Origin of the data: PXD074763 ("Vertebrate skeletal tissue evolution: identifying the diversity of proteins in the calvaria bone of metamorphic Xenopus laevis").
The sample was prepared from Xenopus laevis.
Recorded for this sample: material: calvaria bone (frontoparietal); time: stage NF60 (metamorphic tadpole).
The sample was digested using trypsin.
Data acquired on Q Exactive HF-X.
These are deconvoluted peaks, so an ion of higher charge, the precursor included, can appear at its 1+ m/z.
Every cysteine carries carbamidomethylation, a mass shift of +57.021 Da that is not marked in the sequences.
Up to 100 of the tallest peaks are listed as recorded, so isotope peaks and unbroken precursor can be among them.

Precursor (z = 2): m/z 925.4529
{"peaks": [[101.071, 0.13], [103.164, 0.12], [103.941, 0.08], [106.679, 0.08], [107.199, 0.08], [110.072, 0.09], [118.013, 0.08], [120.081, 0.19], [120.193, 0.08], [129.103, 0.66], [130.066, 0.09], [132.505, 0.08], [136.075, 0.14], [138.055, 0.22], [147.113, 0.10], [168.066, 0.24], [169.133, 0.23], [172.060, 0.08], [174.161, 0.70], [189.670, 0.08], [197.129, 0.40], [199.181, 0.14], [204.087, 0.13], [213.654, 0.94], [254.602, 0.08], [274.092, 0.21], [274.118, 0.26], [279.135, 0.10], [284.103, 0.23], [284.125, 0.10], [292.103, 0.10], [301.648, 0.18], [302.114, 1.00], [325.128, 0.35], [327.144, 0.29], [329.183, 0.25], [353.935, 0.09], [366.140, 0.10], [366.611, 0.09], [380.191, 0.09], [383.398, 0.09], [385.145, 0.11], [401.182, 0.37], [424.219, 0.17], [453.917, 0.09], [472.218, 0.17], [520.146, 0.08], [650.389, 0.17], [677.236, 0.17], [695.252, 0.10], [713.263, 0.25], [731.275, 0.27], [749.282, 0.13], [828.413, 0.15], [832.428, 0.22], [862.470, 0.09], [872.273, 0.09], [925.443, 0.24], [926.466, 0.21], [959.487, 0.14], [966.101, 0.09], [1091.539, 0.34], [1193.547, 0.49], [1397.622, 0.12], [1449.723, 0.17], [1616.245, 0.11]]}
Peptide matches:
1) DWVASTVDNPDLINYK - 0.99
Modified residues: none
Formula: C83H124N20O28
Mass error: +1.0 ppm
Backbone bonds with an ion: 8 of 15
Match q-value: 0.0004
Organism: Xenopus laevis
Order taken from the database: D1-W2, S5-V7, D8-N9, P10-D11, N14-Y15
Ion assignments: y1 = 147.113, y3 = 424.219, y5 = 650.389, y7 = 862.470, y9 = 1091.539, y13 = 1449.723, b2 = 302.114, b3 = 401.182, b4 = 472.218, y1-18 = 129.103, y8-17 = 959.487, b2-18 = 284.103, a2 = 274.118, imm Y = 136.075